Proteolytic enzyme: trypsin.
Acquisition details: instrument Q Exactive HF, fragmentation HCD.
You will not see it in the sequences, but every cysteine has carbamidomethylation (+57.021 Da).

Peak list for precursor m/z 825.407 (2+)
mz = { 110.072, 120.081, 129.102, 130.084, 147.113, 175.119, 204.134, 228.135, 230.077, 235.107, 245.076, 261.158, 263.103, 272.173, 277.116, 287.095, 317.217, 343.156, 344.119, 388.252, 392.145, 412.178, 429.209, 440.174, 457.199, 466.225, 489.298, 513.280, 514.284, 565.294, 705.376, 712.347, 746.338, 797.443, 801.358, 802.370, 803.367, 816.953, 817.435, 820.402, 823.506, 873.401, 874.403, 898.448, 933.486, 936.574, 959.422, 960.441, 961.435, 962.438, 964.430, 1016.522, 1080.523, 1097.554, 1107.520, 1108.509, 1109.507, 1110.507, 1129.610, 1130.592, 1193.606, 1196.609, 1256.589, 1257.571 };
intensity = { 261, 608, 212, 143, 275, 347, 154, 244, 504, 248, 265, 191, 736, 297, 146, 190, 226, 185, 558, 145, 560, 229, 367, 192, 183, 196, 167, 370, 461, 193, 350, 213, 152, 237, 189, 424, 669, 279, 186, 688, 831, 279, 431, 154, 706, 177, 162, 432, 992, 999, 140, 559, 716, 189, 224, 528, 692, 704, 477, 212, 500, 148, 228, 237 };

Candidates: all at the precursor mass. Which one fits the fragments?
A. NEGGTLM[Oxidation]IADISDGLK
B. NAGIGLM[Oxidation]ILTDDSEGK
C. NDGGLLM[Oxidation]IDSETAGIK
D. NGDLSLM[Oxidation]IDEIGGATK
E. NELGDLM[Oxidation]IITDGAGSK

Answer: C
Looking at matched b and y ions, we get 2 for A, 2 for B, 13 for C, 2 for D and 1 for E.

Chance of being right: 99%
Explained peaks: y10 = 1080.523, y9 = 933.486, y8 = 820.402, y8-NH3 = 803.367, y10-CH4SO = 1016.522, b4 = 344.119, b2 = 230.077, y11 = 1193.606, y11-CH4SO = 1129.610, a5 = 429.209, y7 = 705.376, y1 = 147.113, internal GGL = 228.135, y3 = 317.217, y1-H2O = 129.102, b5-NH3 = 440.174, b3 = 287.095, b5 = 457.199, y5 = 489.298, y4 = 388.252, y1-NH3 = 130.084